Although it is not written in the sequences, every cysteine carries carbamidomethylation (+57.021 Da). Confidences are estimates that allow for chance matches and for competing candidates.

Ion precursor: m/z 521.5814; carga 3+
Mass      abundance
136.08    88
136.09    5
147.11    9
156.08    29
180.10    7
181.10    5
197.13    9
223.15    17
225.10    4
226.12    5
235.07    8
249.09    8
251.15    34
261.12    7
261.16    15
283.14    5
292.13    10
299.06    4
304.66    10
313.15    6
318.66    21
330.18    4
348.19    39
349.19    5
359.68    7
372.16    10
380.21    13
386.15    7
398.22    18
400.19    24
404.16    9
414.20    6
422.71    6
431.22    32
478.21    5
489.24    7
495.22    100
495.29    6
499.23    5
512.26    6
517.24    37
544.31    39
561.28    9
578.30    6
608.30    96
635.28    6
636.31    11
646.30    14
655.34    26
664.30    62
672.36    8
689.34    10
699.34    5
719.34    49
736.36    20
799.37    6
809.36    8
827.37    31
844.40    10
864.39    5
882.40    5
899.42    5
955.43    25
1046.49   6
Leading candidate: SYH(+15.99)IFYQIM(+15.99)SNK (prob. 70%)
Precursor neutral mass: 1561.722 Da
Identified fragments: {"y4+": 495.22, "y5+": 608.30, "immonium Y": 136.08, "b5+": 664.30, "y6-NH3+": 719.34, "y3+": 348.19, "y5-CH4SO+": 544.31, "b4+": 517.24, "y4-CH4SO+": 431.22, "b6+": 827.37, "b7+": 955.43, "y6+": 736.36, "y2+": 261.16, "b5-H2O+": 646.30, "a5+": 636.31, "y5++": 304.66, "internal YQ": 292.13, "y1+": 147.11, "b3+": 404.16, "internal M(+15.99)S": 235.07, "b6-H2O+": 809.36, "y6-H2O++": 359.68, "a4+": 489.24, "b3-H2O+": 386.15, "b6++": 414.20, "a6+": 799.37, "y8+": 1046.49, "b7++": 478.21, "b4-H2O+": 499.23, "y7-NH3+": 882.40, "y7+": 899.42, "y3-H2O+": 330.18}

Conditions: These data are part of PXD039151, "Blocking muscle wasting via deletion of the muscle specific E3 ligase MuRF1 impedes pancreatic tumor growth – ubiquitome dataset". The sample comes from Mus musculus. Tibialis anterior muscles pooled per group (3-6 mice), proteins extracted and trypsin digested, diGly (K-ε-GG) peptides enriched with the PTMScan Ubiquitin Remnant Motif kit, LC-MS/MS on Orbitrap Fusion Lumos. Sample details: material: tibialis anterior muscle (pooled); extract: diGly (K-ε-GG) ubiquitin remnant peptide enrichment. Peptides were generated by digestion with trypsin. MS2 spectra: HCD, acquired on Orbitrap Fusion Lumos.